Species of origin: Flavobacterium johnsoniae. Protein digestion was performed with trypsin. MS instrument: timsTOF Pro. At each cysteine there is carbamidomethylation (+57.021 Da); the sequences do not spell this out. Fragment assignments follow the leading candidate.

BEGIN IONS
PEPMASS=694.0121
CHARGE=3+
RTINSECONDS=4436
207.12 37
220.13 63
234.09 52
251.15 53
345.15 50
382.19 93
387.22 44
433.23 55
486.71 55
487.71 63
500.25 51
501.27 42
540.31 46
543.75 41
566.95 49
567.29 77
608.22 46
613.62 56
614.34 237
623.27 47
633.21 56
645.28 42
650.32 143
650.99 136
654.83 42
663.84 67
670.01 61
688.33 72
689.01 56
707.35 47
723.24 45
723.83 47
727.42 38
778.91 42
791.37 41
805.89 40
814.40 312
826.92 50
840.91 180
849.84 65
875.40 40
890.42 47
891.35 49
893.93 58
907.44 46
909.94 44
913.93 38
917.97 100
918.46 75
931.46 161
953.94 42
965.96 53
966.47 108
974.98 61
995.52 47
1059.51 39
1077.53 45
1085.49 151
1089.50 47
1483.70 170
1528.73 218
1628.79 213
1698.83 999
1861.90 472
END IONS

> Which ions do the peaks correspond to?
ion	m/z
b2	251.15
y3	382.19
b8++	486.71
b11-H2O++	654.83
b11++	663.84
precursor-NH3+++	688.33
b12++	707.35
b14-NH3++	805.89
b14++	814.40
b15-H2O++	840.91
b16++	931.46
b17-H2O++	965.96
b17-NH3++	966.47
b17++	974.98
y9	995.52
b9	1085.49
b13	1528.73
b15	1698.83
b16	1861.90

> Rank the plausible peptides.
1) LHYNDVDDLKLSDVAYSL (prob. 0.99)

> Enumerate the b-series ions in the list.
b2, b8, b9, b11, b12, b13, b14, b15, b16 and b17.

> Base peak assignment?
The peak at m/z 1698.83 is the ion b15, which here means the first 15 residues (LHYNDVDDLKLSDVA), charge 1+.

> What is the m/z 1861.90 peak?
mz=1861.90; ion=b16; description=the first 16 residues (LHYNDVDDLKLSDVAY), charge 1+

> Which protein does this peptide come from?
DoxX family protein (BKM63_14770, A0A1J7BSV6), residues 356 to 373 (shared; other genes: 1).